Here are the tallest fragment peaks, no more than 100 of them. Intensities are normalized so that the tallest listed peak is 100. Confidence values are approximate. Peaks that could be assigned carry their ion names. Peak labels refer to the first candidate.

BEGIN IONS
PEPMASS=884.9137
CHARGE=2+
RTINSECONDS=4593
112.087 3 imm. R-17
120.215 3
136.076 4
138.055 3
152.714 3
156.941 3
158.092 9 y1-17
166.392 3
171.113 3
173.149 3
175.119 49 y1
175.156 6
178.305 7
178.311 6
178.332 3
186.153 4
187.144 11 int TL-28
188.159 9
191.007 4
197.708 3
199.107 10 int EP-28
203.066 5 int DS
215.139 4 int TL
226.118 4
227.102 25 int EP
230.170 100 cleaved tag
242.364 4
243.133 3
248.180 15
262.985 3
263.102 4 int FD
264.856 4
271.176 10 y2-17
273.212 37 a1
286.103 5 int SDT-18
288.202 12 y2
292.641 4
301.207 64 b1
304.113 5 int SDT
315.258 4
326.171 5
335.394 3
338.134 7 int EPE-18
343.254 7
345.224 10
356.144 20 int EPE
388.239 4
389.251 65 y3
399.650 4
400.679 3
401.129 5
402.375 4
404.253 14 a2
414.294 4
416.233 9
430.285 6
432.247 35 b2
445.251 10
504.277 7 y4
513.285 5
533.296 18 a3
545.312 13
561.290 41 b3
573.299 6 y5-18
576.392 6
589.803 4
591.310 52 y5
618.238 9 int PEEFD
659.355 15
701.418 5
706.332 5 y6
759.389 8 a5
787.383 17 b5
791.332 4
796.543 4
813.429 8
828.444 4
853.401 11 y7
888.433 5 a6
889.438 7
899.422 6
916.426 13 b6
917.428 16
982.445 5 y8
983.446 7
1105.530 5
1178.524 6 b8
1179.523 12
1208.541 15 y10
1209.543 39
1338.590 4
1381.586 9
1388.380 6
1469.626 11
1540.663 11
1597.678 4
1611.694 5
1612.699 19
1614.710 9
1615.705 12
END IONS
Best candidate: (tmt)-AMEPEEFDSDTLR [near certain]
PTMs: a TMT 6/10/11-plex tag on the N-terminus | Precursor mass error: -3.4 ppm | Intensity explained: 62% | Cleavages seen: 11 of 12 | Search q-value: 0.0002 | From protein: Protein disulfide-isomerase A4 (Pdia4, P08003) | Organism: Mus musculus | Measured neutral mass: 1767.813 Da

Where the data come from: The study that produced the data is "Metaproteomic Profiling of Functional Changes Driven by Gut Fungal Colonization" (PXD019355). organism=Mus musculus. Sample conditions: material: jejunal tissue. The digesting enzyme was trypsin. Setup: Orbitrap Fusion Lumos, HCD.